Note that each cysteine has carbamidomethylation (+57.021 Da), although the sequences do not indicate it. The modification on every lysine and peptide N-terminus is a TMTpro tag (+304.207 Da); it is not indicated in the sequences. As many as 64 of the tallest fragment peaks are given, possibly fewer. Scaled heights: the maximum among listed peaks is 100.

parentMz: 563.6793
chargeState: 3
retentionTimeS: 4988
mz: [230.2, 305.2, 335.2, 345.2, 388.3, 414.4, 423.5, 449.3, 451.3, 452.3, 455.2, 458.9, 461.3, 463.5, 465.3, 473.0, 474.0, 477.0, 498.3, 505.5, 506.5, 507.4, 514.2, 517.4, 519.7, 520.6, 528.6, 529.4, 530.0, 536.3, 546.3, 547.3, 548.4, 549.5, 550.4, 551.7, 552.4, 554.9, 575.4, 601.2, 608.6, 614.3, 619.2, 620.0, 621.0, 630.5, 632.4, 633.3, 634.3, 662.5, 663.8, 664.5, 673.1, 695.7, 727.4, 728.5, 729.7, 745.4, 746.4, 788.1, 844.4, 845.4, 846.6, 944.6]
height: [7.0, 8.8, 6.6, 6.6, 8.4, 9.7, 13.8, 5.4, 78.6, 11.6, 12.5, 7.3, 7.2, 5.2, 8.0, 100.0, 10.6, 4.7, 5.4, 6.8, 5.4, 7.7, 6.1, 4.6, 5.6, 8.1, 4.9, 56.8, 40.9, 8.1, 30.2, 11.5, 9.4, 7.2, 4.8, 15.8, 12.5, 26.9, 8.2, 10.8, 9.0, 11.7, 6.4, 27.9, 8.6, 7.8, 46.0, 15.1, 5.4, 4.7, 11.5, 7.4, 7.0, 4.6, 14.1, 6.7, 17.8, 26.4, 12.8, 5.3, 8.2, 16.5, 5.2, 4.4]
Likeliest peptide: VILTNVLGTELGR
Probability: 99%
Modifications: only the fixed ones | Precursor mass error: +0.2 ppm | Explained intensity: 39% | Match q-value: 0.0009 | Taxon: Homo sapiens
Ions assigned:
345.2 → y3
473.0 → b6 2+
517.4 → b2
529.4 → b7 2+
575.4 → y5
608.6 → b9 2+
630.5 → b3
632.4 → y6
633.3 → y6 13C
673.1 → b10 2+
729.7 → b11 2+
745.4 → y7
746.4 → y7 13C
844.4 → y8
845.4 → b5
846.6 → b5 13C
944.6 → b6

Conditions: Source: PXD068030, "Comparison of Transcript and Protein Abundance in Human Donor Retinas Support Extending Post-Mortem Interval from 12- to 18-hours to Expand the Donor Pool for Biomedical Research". The sample derives from Homo sapiens. Sample details: material: retina (macular punch inferior to fovea); mixed in multiplex: post-mortem interval 12 h and 18 h, 7 donors; fraction: high pH fraction 32% acetonitrile. The enzyme used for digestion was trypsin. The mass spectrometer used was Orbitrap Eclipse, with CID as the fragmentation method. Fragments were measured at unit resolution, so match them within 0.5 m/z.